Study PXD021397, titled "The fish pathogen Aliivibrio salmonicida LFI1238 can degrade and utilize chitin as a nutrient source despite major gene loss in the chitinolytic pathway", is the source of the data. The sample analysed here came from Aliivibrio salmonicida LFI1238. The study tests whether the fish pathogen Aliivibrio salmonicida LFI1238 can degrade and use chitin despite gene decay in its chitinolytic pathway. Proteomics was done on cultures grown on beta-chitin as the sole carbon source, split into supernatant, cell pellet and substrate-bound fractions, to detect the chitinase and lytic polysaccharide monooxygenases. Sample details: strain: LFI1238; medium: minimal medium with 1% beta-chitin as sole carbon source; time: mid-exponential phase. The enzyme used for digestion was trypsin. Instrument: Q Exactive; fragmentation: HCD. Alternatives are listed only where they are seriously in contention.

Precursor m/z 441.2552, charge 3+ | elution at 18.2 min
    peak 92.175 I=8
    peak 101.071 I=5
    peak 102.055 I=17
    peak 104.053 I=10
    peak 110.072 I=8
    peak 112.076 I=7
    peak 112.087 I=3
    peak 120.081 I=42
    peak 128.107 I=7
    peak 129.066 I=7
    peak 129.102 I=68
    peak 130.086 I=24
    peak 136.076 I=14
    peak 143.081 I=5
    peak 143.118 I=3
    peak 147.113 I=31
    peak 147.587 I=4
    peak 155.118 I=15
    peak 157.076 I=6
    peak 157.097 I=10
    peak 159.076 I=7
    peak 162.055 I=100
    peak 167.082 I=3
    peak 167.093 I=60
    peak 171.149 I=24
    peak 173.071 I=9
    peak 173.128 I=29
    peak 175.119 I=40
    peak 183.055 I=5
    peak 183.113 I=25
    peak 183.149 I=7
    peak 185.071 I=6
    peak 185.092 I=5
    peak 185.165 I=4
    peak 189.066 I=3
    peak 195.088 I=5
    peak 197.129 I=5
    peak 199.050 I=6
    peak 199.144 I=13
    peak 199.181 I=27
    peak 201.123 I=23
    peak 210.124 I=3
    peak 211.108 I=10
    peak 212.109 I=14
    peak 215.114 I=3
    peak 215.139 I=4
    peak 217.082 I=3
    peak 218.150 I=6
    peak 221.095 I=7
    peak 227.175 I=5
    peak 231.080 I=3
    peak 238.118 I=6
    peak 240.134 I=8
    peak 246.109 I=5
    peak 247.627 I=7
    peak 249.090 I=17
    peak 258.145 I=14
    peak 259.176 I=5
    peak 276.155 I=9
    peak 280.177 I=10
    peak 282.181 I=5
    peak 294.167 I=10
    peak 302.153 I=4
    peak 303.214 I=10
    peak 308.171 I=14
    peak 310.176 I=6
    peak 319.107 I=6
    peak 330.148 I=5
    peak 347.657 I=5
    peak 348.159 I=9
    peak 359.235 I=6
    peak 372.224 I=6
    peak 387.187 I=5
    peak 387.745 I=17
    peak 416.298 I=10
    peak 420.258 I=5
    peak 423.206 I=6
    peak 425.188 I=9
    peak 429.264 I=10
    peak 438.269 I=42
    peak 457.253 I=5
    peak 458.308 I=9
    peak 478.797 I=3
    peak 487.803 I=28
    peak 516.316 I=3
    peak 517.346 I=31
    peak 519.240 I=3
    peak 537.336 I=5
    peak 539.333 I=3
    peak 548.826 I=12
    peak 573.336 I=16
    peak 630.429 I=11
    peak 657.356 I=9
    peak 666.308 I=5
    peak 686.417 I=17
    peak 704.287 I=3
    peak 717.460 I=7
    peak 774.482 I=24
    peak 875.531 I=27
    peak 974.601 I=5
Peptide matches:
- M[Oxidation]TVVTGSLTIKR	high
Modifications: oxidation on M1 | Molecular formula: C56H104N16O18S | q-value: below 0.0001 | Source protein: Pyrimidine/purine nucleoside phosphorylase (ppnP, B6ERS6) | Position in protein: 44-55 | Precursor neutral mass: 1320.744 Da
Ions assigned: 438.269 y_8^2+ | 175.119 y_1 | 517.346 y_4 | 487.803 y_9^2+ | 875.531 y_8 | 774.482 y_7 | 249.090 b_2 | 387.745 y_7^2+ | 258.145 internal VTG | 630.429 y_5 | 104.053 imm M | 303.214 y_2 | 429.264 y_8-H2O^2+ | 416.298 y_3 | 348.159 b_3 | 240.134 internal VTG-H2O | 717.460 y_6 | 221.095 a_2 | 359.235 y_6^2+ | 330.148 b_3-H2O | 259.176 y_4^2+ | 185.092 b_2-CH4SO | 537.336 y_10^2+ | 246.109 internal TGS | 974.601 y_9 | 478.797 y_9-H2O^2+ | 112.087 imm R-NH3 | 231.080 b_2-H2O